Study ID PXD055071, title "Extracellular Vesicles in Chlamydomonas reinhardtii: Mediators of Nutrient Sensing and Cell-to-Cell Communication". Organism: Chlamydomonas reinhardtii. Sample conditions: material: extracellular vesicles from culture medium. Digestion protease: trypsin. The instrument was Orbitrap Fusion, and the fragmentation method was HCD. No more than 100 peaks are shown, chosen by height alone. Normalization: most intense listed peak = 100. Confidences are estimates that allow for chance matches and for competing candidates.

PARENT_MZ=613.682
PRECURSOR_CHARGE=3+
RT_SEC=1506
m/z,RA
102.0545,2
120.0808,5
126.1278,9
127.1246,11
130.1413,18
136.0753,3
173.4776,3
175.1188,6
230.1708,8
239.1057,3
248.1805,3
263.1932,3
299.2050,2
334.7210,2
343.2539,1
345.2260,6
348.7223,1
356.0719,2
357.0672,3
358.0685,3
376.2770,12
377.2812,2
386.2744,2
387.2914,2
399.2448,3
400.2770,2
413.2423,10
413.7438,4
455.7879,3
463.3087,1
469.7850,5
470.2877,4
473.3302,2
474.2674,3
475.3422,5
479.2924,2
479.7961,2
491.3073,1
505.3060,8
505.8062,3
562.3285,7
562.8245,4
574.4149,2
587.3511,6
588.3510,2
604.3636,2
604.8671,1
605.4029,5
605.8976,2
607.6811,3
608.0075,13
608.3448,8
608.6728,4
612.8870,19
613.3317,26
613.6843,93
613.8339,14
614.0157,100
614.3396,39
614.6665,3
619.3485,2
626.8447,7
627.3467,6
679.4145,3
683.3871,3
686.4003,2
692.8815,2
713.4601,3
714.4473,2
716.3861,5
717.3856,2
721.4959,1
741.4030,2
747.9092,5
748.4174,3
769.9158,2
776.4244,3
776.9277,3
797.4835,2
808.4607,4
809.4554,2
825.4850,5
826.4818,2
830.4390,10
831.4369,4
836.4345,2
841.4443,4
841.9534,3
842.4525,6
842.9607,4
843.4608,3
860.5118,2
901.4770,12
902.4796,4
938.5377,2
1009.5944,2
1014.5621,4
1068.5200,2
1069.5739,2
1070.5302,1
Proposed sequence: [+229.1629]-RPAAAELANELEGIR [almost certain, 99%]
Molecular formula: C76[13C]4H136N23[15N]O25
Calculated monoisotopic mass: 1838.0213 Da
Backbone bonds with an ion: 11 of 14
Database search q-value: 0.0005
Protein: Protein kinase domain-containing protein (CHLRE_07g349000v5, A0A2K3DL53)
Residues: 943-957
Taxon: Chlamydomonas reinhardtii
Stretches of unproven order: P2-A5
Fragment assignments:
614.0157,prec(3+) 13C
613.6843,prec(3+)
130.1413,reporter ion
608.0075,prec-17(3+)
901.4770,y8
127.1246,reporter ion
830.4390,y7
413.2423,b6(2+)
126.1278,reporter ion
230.1708,intact tag
505.3060,b8(2+)
608.3448,prec-17(3+) 13C
626.8447,b10(2+)
562.3285,b9(2+)
587.3511,y5
175.1188,y1
627.3467,b10(2+) 13C
345.2260,y3
469.7850,b7(2+)
747.9092,b12(2+)
825.4850,b6
716.3861,y6
1014.5621,y9
808.4607,b6-17
902.4796,y8 13C
470.2877,b7(2+) 13C
413.7438,b6(2+) 13C
831.4369,y7 13C
776.9277,b13(2+) 13C
607.6811,prec-18(3+)
683.3871,b11(2+)
505.8062,b8(2+) 13C
748.4174,b12(2+) 13C
679.4145,b5-17
776.4244,b13(2+)
474.2674,y4
588.3510,y5 13C
717.3856,y6 13C
1009.5944,b8
797.4835,a6
102.0545,E immonium
826.4818,b6 13C
386.2744,b1
348.7223,b5(2+)